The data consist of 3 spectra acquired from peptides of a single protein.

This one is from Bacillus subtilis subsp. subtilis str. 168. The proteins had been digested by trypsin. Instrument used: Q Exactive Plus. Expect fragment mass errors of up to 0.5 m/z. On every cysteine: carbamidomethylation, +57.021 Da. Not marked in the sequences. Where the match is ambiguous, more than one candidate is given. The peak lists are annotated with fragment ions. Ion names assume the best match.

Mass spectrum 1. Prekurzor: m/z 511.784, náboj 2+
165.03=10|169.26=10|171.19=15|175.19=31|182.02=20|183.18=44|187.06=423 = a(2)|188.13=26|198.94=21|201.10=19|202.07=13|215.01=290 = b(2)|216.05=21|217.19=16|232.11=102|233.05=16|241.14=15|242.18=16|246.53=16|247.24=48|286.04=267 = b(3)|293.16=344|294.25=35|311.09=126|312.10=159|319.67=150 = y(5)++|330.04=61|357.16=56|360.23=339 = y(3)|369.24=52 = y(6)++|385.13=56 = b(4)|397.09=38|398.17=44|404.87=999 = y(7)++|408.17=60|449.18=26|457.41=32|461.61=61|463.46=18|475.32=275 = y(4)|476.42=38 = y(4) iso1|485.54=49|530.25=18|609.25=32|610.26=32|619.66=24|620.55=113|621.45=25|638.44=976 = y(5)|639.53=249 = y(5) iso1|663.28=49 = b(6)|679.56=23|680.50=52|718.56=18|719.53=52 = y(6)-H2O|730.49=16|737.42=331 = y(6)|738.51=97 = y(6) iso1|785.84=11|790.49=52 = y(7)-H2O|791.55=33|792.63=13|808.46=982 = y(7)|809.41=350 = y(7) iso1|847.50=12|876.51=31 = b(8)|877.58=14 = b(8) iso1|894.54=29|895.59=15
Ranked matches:
1) TIAVYDGRK - firm

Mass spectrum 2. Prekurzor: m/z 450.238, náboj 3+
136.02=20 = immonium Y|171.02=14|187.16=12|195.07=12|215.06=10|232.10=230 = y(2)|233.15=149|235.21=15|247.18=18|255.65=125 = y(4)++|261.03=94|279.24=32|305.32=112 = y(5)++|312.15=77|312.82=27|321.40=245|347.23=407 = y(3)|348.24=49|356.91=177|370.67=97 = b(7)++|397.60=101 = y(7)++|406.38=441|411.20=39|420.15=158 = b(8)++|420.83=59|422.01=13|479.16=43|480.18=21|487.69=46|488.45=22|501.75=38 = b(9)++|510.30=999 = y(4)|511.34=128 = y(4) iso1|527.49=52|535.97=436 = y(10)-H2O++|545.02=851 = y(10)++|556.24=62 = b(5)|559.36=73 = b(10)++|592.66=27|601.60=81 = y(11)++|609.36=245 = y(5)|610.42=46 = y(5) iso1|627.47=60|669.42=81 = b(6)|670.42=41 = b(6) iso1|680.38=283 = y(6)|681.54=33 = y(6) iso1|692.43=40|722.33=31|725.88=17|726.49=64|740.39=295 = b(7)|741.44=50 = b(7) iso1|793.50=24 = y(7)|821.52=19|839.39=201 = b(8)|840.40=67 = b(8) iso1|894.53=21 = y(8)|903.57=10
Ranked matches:
1) FIGHTIAVYDGR - firm

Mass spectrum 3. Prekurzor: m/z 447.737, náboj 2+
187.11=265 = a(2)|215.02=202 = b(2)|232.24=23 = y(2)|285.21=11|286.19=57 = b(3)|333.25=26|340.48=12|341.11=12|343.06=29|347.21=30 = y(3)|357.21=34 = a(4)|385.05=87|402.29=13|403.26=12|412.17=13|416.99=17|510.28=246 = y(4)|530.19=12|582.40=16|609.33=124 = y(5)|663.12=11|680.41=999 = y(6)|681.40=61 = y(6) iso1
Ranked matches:
1) TIAVYDGR - firm

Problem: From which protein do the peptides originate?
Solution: Small ribosomal subunit protein uS19 (rpsS, P21476).

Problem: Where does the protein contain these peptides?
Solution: FIGHTIAVYDGR (44-55), TIAVYDGR (48-55), TIAVYDGRK (48-56).

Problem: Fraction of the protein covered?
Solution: The sequence coverage is 13 of 92 residues, equal to 14%.